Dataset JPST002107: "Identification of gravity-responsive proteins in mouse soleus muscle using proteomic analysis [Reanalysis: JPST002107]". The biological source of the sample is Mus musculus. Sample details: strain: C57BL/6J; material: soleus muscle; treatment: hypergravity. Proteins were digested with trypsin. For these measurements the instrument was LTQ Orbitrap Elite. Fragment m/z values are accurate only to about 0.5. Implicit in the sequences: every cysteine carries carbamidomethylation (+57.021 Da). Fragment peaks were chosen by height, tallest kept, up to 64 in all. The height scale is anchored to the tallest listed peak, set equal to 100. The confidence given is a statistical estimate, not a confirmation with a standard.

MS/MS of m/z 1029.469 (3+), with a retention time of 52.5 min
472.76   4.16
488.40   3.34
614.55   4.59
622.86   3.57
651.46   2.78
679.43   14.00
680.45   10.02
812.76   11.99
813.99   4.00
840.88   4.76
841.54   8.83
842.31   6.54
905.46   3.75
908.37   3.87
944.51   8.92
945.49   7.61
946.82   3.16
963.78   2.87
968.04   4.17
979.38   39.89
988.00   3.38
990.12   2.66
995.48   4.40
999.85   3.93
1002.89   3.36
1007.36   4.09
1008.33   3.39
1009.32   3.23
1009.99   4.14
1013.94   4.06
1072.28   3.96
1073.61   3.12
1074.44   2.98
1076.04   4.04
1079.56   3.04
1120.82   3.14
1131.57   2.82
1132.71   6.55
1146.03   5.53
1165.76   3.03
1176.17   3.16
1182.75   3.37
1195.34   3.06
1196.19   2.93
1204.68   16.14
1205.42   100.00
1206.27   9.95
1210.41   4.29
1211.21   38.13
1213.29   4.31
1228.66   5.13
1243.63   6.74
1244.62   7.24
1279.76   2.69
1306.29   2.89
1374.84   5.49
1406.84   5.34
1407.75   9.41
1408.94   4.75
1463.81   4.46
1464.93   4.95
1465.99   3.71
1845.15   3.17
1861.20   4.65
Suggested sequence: GLP[Oxidation]GPP[Oxidation]GAPGP[Oxidation]QGFQGPPGEP[Oxidation]GEP[Oxidation]GGSGPM[Oxidation]GPR
Certainty: very low
Alternatives: GLPGP[Oxidation]P[Oxidation]GAP[Oxidation]GPQGFQGPPGEP[Oxidation]GEP[Oxidation]GGSGPM[Oxidation]GPR [very low]
The doubt is over which residue is modified.
Observed mass: 3085.385 Da
Peak identities under the best match:
ion	m/z
y10++	472.76
b8	679.43
y17++	812.76
y18++	840.88
y10	944.51
b21++	979.38
b23++	1072.28
y11	1073.61
b13	1131.57
y25++	1204.68
y13	1243.63
b29++	1306.29
b15	1406.84
b16	1463.81
b16 13C	1464.93